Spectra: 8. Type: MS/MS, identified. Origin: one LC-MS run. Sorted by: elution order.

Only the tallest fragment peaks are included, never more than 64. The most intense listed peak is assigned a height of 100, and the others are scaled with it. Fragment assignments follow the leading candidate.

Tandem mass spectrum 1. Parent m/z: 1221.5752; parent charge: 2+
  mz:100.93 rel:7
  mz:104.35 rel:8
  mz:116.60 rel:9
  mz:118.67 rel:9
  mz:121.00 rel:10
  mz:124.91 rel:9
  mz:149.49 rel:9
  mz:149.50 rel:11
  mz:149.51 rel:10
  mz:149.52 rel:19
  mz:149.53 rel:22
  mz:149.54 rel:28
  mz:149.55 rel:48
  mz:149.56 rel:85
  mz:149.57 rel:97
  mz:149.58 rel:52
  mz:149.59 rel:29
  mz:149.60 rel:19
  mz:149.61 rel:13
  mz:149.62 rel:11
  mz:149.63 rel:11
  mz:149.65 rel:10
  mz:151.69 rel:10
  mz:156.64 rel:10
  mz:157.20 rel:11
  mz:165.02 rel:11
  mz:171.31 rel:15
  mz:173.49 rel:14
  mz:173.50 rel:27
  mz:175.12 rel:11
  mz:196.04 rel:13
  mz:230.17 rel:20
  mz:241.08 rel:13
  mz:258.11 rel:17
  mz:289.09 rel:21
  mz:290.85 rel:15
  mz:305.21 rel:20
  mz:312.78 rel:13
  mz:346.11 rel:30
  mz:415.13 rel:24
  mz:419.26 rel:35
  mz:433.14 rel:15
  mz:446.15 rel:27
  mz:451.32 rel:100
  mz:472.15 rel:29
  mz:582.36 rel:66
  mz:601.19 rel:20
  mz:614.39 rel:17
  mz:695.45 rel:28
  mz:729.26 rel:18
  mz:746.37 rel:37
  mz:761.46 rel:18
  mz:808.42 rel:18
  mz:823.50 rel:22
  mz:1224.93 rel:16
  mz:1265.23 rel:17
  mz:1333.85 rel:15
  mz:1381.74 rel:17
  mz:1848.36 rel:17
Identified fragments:
- b2, 289.09
- intact tag, 305.21
- b3, 346.11
- b4-H2O, 415.13
- b4, 433.14
- y1, 451.32
- b5-H2O, 472.15
- y2, 582.36
- b6-H2O, 601.19
- y3, 695.45
- b7-H2O, 729.26
- y4, 823.50
- y10, 1381.74
Ranking:
1. [Acetyl]-MDGSGEQLGSGGPTSSEQIMK[TMTpro] 90%
Modifications: acetylation on the N-terminus and a TMTpro tag on K21

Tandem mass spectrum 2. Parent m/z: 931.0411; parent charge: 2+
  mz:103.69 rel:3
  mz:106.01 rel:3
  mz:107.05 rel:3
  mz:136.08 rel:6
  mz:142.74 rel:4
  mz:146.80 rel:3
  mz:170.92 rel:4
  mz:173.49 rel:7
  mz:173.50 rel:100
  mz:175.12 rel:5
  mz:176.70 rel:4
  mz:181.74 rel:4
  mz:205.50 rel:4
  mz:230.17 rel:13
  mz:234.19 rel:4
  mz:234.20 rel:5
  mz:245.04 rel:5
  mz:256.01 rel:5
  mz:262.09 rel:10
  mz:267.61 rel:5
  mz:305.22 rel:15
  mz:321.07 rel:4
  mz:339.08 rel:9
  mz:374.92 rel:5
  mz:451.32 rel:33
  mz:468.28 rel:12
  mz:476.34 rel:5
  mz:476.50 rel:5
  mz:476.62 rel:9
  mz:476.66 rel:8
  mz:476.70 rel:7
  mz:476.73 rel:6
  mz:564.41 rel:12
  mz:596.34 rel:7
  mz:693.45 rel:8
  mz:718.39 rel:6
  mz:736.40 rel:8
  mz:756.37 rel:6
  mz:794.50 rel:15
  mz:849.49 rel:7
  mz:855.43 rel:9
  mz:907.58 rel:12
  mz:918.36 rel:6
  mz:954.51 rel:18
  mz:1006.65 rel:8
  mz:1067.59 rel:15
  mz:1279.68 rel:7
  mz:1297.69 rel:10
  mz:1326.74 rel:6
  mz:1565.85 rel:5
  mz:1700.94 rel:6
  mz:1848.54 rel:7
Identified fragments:
- immonium Y, 136.08
- intact tag, 305.22
- y1, 451.32
- b1, 468.28
- y2, 564.41
- b2, 596.34
- y3, 693.45
- b3, 756.37
- y4, 794.50
- b4, 855.43
- y5, 907.58
- b5, 954.51
- y6, 1006.65
- b6, 1067.59
- b8-H2O, 1279.68
- b8, 1297.69
Ranking:
1. [TMTpro]-YQC[Carbamidomethyl]VVLTEIK[TMTpro] 99%
Modifications: a TMTpro tag on the N-terminus, carbamidomethylation on C3 and a TMTpro tag on K10

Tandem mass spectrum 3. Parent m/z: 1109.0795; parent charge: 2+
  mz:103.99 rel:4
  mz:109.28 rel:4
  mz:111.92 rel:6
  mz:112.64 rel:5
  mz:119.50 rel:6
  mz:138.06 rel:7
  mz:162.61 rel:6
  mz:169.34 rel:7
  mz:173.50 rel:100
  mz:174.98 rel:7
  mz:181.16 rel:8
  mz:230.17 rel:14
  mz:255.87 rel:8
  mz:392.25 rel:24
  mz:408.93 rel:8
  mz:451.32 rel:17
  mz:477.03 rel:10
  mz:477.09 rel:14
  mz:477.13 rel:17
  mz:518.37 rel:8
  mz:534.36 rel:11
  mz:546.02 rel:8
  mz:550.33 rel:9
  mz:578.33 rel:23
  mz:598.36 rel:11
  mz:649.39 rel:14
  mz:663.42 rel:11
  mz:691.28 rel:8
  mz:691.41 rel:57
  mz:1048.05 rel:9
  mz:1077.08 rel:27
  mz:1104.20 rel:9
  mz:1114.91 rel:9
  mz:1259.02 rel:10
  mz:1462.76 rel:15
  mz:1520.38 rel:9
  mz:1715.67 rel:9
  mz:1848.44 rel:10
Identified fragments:
- b1, 392.25
- y1, 451.32
- y2-CH4SO, 534.36
- a2, 550.33
- b2, 578.33
- y2, 598.36
- y3-CH4SO, 649.39
- a3, 663.42
- b3, 691.41
- p-CH4SO^2+, 1077.08
- y10-CH4SO, 1462.76
Ranking:
1. [TMTpro]-SWLPQDC[Carbamidomethyl]TLVDM[Oxidation]K[TMTpro] 90%
Modifications: a TMTpro tag on the N-terminus, carbamidomethylation on C7, oxidation on M12 and a TMTpro tag on K13

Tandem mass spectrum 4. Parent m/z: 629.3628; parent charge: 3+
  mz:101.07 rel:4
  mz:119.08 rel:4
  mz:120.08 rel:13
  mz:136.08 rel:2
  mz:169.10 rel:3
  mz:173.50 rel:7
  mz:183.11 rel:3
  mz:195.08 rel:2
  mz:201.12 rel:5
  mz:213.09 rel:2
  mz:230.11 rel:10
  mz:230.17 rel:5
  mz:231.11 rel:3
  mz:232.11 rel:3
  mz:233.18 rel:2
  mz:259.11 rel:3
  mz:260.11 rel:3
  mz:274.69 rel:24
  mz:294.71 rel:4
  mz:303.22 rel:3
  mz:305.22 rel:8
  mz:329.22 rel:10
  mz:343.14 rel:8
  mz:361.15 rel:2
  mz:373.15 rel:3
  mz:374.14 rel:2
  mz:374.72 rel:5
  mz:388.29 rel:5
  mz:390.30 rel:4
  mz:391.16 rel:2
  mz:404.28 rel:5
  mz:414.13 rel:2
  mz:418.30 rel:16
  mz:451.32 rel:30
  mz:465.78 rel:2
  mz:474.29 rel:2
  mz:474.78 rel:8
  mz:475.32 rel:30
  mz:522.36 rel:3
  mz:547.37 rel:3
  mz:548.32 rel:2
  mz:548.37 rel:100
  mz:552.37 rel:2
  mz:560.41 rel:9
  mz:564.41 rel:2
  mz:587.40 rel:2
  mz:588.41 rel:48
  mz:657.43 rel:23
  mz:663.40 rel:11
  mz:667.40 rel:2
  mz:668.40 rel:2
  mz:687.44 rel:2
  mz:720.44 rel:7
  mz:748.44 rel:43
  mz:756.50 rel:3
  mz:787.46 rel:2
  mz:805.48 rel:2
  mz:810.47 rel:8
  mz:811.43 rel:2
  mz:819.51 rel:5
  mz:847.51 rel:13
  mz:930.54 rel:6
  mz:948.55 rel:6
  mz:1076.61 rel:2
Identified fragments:
- immonium Q, 101.07
- immonium F, 120.08
- int VT-H2O, 183.11
- int VT, 201.12
- int DP, 213.09
- int TQ, 230.11
- int C[Carbamidomethyl]V-CO, 232.11
- int C[Carbamidomethyl]V, 260.11
- y2^2+, 274.69
- intact tag, 305.22
- int C[Carbamidomethyl]VT-H2O, 343.14
- int C[Carbamidomethyl]VT, 361.15
- a1, 390.30
- int QFD, 391.16
- b1, 418.30
- y1, 451.32
- b2, 475.32
- y2, 548.37
- a3, 560.41
- b3, 588.41
- y3, 663.40
- a4, 720.44
- b4, 748.44
- y4, 810.47
- a5, 819.51
- b5, 847.51
- b6-H2O, 930.54
- b6, 948.55
- b7, 1076.61
Ranking:
1. [TMTpro]-LGIC[Carbamidomethyl]VTQFDPK[TMTpro] 99%
Modifications: a TMTpro tag on the N-terminus, carbamidomethylation on C4 and a TMTpro tag on K11

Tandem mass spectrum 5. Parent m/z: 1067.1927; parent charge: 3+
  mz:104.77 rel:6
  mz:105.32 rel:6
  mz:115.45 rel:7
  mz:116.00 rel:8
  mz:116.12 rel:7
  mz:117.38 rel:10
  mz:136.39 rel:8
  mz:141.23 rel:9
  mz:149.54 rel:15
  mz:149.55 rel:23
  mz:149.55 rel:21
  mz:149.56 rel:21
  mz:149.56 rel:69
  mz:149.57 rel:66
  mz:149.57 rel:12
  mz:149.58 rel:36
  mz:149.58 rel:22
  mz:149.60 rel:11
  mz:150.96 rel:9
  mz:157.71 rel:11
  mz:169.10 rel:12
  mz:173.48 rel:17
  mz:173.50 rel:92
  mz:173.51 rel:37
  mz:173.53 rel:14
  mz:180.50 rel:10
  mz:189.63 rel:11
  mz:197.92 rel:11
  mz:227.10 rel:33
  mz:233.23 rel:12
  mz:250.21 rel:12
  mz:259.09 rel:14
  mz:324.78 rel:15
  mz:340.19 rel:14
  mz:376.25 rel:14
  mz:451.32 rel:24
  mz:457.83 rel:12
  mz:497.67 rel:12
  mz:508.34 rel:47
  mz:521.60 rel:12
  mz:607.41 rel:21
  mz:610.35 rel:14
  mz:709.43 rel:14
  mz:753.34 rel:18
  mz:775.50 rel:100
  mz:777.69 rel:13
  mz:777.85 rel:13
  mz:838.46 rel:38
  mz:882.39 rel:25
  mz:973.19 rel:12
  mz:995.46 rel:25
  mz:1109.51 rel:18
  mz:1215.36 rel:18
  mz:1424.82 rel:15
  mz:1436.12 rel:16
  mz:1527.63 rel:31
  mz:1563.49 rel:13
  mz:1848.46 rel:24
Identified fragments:
- int PEL, 340.19
- y1, 451.32
- y2, 508.34
- y3, 607.41
- b4, 753.34
- y5, 775.50
- b5, 882.39
- b6, 995.46
- b7, 1109.51
- b10, 1527.63
Ranking:
1. [TMTpro]-DMSDELNC[Carbamidomethyl]EEPVPELSSSTPAVGK[TMTpro] 90%
Modifications: a TMTpro tag on the N-terminus, carbamidomethylation on C8 and a TMTpro tag on K24

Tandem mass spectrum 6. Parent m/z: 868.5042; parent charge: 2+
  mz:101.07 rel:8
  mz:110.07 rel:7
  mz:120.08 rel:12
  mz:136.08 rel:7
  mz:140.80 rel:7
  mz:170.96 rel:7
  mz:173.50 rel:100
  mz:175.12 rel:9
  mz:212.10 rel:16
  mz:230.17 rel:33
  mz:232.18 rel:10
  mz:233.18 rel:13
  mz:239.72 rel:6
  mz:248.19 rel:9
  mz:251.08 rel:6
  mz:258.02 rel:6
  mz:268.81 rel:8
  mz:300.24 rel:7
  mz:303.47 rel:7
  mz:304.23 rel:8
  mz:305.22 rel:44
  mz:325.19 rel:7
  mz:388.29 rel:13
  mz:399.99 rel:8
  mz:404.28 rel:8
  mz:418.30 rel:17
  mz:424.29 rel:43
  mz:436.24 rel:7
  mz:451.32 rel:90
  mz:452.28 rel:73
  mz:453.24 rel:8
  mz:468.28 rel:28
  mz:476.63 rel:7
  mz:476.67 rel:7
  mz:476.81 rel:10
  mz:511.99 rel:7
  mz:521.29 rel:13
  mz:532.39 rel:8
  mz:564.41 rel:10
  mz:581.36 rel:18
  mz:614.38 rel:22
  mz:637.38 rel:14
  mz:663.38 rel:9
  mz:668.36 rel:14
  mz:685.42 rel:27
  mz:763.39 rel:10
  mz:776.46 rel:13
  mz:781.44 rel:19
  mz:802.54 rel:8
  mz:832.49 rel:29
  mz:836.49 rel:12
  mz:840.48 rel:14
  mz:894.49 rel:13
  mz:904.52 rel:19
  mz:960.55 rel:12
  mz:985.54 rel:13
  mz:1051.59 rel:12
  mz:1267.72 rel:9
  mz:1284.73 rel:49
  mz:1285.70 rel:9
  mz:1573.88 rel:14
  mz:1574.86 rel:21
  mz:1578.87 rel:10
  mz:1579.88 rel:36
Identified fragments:
- immonium Q, 101.07
- immonium F, 120.08
- immonium Y, 136.08
- intact tag, 305.22
- int PNL, 325.19
- a1, 424.29
- y1, 451.32
- b1, 452.28
- int PNLQ, 453.24
- y2, 614.38
- b3, 663.38
- y3, 685.42
- b4, 776.46
- y4, 832.49
- b5, 904.52
- y5, 960.55
- b6, 1051.59
- y8, 1284.73
- b8, 1285.70
Ranking:
1. [TMTpro]-FPNLQFAYK[TMTpro] 99%
Modifications: a TMTpro tag on the N-terminus and a TMTpro tag on K9

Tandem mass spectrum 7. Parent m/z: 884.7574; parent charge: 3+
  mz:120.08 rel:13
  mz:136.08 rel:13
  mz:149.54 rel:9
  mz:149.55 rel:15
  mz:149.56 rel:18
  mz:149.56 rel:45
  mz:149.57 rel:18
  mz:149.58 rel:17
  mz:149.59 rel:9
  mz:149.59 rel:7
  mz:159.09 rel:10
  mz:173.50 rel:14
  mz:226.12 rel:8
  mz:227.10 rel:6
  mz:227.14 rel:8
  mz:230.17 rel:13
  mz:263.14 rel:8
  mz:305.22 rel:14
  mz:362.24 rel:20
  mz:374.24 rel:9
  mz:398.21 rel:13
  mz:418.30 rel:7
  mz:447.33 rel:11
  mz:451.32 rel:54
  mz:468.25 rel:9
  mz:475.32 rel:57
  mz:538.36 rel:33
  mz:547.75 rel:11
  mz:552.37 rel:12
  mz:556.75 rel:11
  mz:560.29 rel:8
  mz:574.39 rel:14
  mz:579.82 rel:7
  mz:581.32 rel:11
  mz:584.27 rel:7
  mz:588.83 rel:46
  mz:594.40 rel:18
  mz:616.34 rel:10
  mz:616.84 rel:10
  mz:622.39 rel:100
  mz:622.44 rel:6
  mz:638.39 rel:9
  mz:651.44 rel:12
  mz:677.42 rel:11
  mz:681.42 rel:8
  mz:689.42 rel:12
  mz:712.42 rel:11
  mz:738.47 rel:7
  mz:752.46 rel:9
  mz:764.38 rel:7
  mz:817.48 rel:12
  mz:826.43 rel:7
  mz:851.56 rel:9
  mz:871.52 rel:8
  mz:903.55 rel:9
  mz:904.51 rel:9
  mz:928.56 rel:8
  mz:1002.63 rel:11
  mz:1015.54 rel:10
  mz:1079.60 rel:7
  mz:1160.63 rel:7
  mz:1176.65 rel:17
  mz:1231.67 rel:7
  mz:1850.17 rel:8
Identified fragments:
- immonium F, 120.08
- immonium W, 159.09
- b2, 227.14
- intact tag, 305.22
- b4, 398.21
- y1, 451.32
- y2, 552.37
- y8-H2O^2+, 579.82
- b6, 584.27
- y8^2+, 588.83
- y3, 681.42
- y4, 752.46
- y7, 1079.60
- y8, 1176.65
Ranking:
1. [Acetyl]-ALNGADVDDFTWEPPTEAETK[TMTpro] 90%
Modifications: acetylation on the N-terminus and a TMTpro tag on K21

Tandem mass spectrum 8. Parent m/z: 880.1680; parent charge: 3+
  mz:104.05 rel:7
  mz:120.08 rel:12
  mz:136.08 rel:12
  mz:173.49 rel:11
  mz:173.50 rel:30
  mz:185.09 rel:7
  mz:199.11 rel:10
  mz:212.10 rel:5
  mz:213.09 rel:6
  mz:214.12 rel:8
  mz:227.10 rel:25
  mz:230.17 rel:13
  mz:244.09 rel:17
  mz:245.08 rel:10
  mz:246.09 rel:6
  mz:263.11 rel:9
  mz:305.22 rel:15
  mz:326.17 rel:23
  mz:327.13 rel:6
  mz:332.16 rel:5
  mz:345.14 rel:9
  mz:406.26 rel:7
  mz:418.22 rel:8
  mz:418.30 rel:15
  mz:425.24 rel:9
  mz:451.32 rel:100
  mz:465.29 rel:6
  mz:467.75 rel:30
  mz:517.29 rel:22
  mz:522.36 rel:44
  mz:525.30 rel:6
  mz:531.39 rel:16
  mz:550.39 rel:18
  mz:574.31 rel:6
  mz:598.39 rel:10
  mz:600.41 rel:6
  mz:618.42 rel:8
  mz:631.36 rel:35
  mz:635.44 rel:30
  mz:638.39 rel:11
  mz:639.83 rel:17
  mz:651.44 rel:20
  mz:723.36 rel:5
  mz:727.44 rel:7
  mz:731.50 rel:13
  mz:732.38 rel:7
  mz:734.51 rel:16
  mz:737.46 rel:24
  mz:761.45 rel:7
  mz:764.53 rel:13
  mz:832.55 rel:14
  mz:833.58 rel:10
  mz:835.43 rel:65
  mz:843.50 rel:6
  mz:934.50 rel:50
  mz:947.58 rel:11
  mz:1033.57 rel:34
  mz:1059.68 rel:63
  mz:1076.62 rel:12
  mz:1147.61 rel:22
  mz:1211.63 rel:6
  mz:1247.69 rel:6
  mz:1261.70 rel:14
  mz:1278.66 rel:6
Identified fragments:
- immonium M, 104.05
- int PE-CO, 199.11
- int VN, 214.12
- int PE, 227.10
- int GAD, 244.09
- int NM, 246.09
- intact tag, 305.22
- int VPE, 326.17
- b1, 406.26
- int VPEV, 425.24
- y1, 451.32
- y2, 522.36
- y3-NH3, 618.42
- b3-H2O, 631.36
- y3, 635.44
- y4, 734.51
- y5, 833.58
- b5, 835.43
- b6, 934.50
- b7, 1033.57
- y7, 1059.68
- b8, 1147.61
- b9, 1278.66
Ranking:
1. [TMTpro]-TWGADVVNMTTVPEVVLAK[TMTpro] 99%
Modifications: a TMTpro tag on the N-terminus and a TMTpro tag on K19

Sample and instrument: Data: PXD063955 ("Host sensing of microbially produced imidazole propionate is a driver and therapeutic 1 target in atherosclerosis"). Sample source (organism): Mus musculus. Proteins were digested with trypsin. The peptide ions were fragmented by HCD; the mass spectrometer was Orbitrap Fusion.